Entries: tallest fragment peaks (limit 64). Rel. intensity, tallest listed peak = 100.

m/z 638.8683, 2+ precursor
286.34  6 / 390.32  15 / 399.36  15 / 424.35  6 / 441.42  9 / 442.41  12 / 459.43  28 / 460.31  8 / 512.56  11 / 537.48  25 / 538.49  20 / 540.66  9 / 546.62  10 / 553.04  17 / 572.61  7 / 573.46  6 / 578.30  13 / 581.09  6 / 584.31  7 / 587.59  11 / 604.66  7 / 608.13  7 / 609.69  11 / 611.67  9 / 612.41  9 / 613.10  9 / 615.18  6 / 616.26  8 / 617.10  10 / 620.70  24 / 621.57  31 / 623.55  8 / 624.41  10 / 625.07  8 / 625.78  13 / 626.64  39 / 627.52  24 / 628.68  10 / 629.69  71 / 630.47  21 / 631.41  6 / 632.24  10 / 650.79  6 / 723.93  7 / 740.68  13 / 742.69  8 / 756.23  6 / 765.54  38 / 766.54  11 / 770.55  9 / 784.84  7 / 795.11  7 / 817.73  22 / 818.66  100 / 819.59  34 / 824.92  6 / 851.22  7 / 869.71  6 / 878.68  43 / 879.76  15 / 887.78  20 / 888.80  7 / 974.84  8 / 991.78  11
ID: TALILDIFSQR
Match probability: 0.99
Alternative assignments: none in contention
Mass error: +2.6 ppm; Explained intensity: 32%; Backbone bonds with an ion: 6 of 10; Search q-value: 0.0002; Neutral mass: 1275.722 Da; Residues whose order the peaks leave open: T1-A2, D6-I7, S9-R11
Fragment ions: 390.32: y3, 399.36: b4, 512.56: b5, 537.48: y4, 553.04: y9²⁺, 629.69: precursor-H2O²⁺, 740.68: b7, 765.54: y6, 766.54: y6 13C, 869.71: b8-H2O, 878.68: y7, 879.76: y7 13C, 887.78: b8, 888.80: b8 13C, 991.78: y8

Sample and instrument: Sample origin: Selaginella moellendorffii. Enzyme used for proteolysis: trypsin. Instrument: Orbitrap Fusion Lumos. Fragment tolerance: 0.5 m/z.